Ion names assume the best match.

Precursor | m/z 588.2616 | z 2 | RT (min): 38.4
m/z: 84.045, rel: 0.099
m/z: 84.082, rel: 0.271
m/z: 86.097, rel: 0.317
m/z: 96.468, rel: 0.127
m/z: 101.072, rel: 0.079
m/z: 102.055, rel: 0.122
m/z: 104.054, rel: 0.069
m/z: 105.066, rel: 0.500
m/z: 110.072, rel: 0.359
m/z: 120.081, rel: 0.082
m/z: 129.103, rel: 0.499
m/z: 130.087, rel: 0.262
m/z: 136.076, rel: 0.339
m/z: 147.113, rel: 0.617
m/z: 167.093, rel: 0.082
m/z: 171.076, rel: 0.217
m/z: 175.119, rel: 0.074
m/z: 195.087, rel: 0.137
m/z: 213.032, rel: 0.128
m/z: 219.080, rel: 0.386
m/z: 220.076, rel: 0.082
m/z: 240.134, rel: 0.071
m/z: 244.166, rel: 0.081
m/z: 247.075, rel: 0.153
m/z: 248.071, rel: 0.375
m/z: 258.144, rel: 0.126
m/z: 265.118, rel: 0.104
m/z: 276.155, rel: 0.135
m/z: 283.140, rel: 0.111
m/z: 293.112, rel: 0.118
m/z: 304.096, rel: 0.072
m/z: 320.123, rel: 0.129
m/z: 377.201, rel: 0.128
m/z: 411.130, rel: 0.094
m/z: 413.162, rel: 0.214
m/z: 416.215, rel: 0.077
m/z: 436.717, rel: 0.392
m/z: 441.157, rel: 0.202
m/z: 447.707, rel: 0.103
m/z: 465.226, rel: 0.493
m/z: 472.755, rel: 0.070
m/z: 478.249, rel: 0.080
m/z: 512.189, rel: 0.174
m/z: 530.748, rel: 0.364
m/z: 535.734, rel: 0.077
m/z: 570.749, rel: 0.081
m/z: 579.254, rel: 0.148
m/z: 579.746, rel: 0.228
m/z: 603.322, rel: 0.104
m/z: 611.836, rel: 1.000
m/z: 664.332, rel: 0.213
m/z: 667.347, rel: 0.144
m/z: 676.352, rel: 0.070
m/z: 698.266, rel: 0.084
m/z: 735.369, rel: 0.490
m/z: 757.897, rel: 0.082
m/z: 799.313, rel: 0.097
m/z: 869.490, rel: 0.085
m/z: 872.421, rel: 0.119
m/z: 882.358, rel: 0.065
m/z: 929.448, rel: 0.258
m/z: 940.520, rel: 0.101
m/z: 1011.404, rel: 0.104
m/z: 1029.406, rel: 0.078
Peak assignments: 147.113 [y1 +K], 276.155 [y2 +E], 377.201 [y3 +T], 478.249 [y4 +T], 664.332 [y5 +W], 735.369 [y6 +A], 872.421 [y7 +H], 436.717 [y7^2], 929.448 [y8 +G], 465.226 [y8^2], 530.748 [y9^2 +M], 247.075 [b2 +DM], 304.096 [b3 +G], 441.157 [b4 +H], 512.189 [b5 +A], 698.266 [b6 +W], 799.313 [b7 +T], 1029.406 [b9 +TE], 129.103 [y1-H2O], 130.087 [y1-NH3], 258.144 [y2-H2O], 882.358 [b8-H2O], 1011.404 [b9-H2O], 219.080 [a2], 413.162 [a4], 579.254 [p-H2O^2], 579.746 [p-NH3^2], 167.093 [internal-GH-CO], 195.087 [internal-GH], 84.045 [imm. E-H2O], 84.082 [imm. K-NH3], 102.055 [imm. E], 104.054 [imm. M], 110.072 [imm. H]
Suggested sequence: DMGHAWTTEK
Estimated probability: 99%
Modified residues: none
Calculated monoisotopic mass: 1174.5077 Da
Mass error: +0.8 ppm
Protein match: Ion channel (WBGene00101230, A0A2A6BXY3)
Residues: 139-148
Taxon: Pristionchus pacificus
Neutral mass: 1174.509 Da
Stretches of unproven order: none

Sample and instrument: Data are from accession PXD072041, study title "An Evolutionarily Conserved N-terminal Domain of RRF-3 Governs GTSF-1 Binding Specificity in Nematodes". The study's record names Caenorhabditis briggsae and Pristionchus pacificus. The study tests whether the nematode GTSF-1 binds the RNA-dependent RNA polymerase RRF-3, rather than PIWI, across nematode species, and maps the binding domain. Immunoprecipitation with mass spectrometry of GTSF-1 from gravid adult lysates of C. briggsae and P. pacificus was compared with rabbit IgG control pull-downs or gtsf-1 deletion animals, with 4 biological replicates. Conditions of this sample: material: whole animals (gravid adults); genotype: wild type; treatment: IgG control (rabbit IgG); time: adult; extract: immunoprecipitation. Cleaved with trypsin. Spectra were acquired by HCD fragmentation; the instrument was Q Exactive Plus.